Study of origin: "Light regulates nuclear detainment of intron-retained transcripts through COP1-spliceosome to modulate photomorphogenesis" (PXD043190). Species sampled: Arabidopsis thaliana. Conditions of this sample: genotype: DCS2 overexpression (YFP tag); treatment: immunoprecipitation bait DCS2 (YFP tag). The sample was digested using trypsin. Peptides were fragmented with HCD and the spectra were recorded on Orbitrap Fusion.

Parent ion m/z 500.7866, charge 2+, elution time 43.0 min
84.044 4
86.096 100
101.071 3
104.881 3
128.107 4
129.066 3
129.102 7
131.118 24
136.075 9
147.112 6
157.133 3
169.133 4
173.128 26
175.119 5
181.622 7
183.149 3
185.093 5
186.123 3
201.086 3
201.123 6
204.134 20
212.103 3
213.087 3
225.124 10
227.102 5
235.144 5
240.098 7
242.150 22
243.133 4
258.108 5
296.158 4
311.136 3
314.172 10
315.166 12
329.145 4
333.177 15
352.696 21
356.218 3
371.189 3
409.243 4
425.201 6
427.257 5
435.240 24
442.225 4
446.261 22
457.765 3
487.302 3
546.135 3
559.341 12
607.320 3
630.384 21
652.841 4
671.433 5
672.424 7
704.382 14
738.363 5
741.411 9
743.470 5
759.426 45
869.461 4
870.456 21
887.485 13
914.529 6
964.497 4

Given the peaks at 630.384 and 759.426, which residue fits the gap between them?
The residue matching the gap of 129.042 is glutamate (E), residue mass 129.043.

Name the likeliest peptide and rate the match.
IQEALLEGK
Reliability: 0.99
Alternative assignments: none

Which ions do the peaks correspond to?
[(84.044, "immonium E-H2O"), (86.096, "immonium L/I"), (101.071, "immonium Q"), (129.102, "y1-H2O"), (147.112, "y1"), (186.123, "y2-H2O"), (201.086, "int. EA"), (204.134, "y2"), (225.124, "b2-NH3"), (240.098, "int. QE-H2O"), (242.150, "b2"), (243.133, "int. LE"), (258.108, "int. QE"), (296.158, "int. EAL-H2O"), (311.136, "int. QEA-H2O"), (314.172, "int. EAL"), (315.166, "y3-H2O"), (329.145, "int. QEA"), (333.177, "y3"), (356.218, "int. LLE"), (371.189, "b3"), (425.201, "b4-NH3"), (427.257, "int. EALL"), (435.240, "y8-H2O²⁺"), (442.225, "b4"), (446.261, "y4"), (559.341, "y5"), (630.384, "y6"), (741.411, "y7-H2O"), (759.426, "y7"), (869.461, "y8-H2O"), (870.456, "y8-NH3"), (887.485, "y8")]

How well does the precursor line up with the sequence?
The calculated m/z equals 500.7873; accordingly, the error equals -1.4 ppm.

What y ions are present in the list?
y1, y2, y3, y4, y5, y6, y7 and y8.